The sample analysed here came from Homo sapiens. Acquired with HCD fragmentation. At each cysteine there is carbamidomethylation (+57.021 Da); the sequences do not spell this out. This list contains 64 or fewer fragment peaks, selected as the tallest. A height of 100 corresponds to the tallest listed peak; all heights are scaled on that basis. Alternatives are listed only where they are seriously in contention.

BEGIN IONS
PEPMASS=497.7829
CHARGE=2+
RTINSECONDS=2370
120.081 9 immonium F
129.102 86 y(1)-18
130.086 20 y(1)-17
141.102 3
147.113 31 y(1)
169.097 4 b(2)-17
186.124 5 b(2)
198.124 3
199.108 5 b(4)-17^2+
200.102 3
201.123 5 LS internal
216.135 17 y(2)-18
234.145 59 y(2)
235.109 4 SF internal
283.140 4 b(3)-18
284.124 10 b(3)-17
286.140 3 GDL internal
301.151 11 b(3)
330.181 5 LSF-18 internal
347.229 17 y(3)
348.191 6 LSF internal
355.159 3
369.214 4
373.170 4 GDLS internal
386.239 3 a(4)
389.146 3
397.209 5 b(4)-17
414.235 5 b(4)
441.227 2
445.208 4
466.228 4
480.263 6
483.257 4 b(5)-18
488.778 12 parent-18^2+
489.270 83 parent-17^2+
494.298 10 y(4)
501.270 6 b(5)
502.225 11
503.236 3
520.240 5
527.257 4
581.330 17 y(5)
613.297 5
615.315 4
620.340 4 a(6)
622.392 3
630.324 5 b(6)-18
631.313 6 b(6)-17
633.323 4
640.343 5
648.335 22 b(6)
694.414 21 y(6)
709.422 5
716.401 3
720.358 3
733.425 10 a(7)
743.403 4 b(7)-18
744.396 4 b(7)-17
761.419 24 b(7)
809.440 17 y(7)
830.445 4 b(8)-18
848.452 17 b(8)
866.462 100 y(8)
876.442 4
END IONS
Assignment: KGDLSFLSK [confident]
Mods: none | Molecular formula: C45H75N11O14 | Calculated monoisotopic mass: 993.5495 Da | Precursor mass error: +1.8 ppm | Matched intensity: 88% | Protein match: Outer dynein arm-docking complex subunit 4 (ODAD4, Q96NG3) | Organism: Homo sapiens | Stretches of unproven order: none